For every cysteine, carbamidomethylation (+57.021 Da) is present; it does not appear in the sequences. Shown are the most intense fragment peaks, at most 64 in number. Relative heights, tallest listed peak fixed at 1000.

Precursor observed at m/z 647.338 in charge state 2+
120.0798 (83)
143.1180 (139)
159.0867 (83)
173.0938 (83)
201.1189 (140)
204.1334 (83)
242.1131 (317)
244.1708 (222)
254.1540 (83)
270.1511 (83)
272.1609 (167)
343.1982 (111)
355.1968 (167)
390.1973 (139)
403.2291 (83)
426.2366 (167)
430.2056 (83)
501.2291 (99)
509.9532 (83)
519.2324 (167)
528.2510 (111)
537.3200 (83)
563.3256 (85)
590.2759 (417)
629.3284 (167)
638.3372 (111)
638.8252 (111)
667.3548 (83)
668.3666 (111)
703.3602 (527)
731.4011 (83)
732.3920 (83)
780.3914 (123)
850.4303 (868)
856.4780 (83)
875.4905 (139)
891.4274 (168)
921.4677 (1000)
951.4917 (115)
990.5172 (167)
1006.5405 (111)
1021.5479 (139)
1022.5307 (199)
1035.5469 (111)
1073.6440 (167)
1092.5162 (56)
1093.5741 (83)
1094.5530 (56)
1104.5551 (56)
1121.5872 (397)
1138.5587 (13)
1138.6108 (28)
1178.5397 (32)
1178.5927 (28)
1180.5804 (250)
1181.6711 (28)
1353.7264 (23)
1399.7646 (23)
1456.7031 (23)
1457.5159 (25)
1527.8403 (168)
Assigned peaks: [(204.13, "y2 +GK"), (390.20, "y4 +GE"), (519.23, "y5 +E"), (590.28, "y6 +A"), (703.36, "y7 +I"), (850.43, "y8 +F"), (921.47, "y9 +A"), (1121.59, "y11 +SL"), (173.09, "b2 +AT"), (501.23, "y5-H2O"), (1104.56, "y11-NH3"), (242.11, "b3-H2O"), (355.20, "b4-H2O"), (426.24, "b5-H2O"), (638.34, "parent-H2O 2+"), (638.83, "parent-NH3 2+"), (272.16, "internal-SLA"), (120.08, "F immonium")]
Candidates, best first:
1) ATSLAFIAEGEGK [confident]
Mods: none | Molecular formula: C57H92N14O20 | Calculated mass: 1292.6612 Da | Bond coverage: 8 of 12 | Precursor neutral mass: 1292.661 Da | Order taken from the database: A1-T2, S3-L4, G10-E11, G12-K13

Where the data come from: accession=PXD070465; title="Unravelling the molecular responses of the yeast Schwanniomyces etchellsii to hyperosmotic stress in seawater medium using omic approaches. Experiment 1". Schwanniomyces etchellsii was grown in freshwater-based (YPD) or seawater-based (SW-YPD) medium and sampled at different growth stages. Proteomes were compared to find molecular features behind its halotolerance. Conditions of this sample: organism: Schwanniomyces etchellsii; strain: CECT 11406; material: yeast cells. Peptides were produced with trypsin as the protease. Acquired on TripleTOF 6600+.